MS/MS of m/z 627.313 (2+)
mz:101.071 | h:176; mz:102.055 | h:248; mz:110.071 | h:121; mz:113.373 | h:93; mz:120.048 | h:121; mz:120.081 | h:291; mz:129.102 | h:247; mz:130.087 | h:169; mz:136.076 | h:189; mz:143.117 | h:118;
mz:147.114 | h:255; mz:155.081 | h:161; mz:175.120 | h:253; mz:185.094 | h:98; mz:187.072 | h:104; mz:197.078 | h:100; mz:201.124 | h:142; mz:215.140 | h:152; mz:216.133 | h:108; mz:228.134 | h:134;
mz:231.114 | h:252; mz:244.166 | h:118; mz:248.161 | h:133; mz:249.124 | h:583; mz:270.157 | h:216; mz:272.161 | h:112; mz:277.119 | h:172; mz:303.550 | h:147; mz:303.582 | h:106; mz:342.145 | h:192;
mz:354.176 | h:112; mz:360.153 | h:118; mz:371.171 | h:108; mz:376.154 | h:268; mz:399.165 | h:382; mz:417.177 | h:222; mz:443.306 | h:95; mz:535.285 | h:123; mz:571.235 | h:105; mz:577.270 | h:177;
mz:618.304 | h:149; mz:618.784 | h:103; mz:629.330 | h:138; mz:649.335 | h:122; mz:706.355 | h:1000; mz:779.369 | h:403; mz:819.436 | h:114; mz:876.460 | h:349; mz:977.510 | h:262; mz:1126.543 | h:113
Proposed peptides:
  EFTGLGNC[Propionamide]ITK (99%)
Molecular formula: C54H88N14O18S
Neutral mass: 1252.611 Da
Stretches of unproven order: E1-F2, C8-I9
Ions assigned: y1 = 147.114, y2 = 248.161, y4 = 535.285, y5 = 649.335, y6 = 706.355, y7 = 819.436, y8 = 876.460, y9 = 977.510, b2 = 277.119, y1-H2O = 129.102, y1-NH3 = 130.087, b3-H2O = 360.153, b4-H2O = 417.177, a1 = 102.055, a2 = 249.124, precursor-H2O^2 = 618.304, int. IT = 215.140, int. GLG = 228.134, int. TGL = 272.161, immonium F = 120.081

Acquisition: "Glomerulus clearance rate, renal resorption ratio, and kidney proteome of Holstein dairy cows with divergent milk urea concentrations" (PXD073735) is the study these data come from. Species sampled: Bos taurus. Recorded for this sample: strain: German Holstein; material: kidney cortex and medulla; medium: total mixed ration, 15% crude protein. Peptides were produced with trypsin as the protease. Acquisition was done on Q Exactive HF.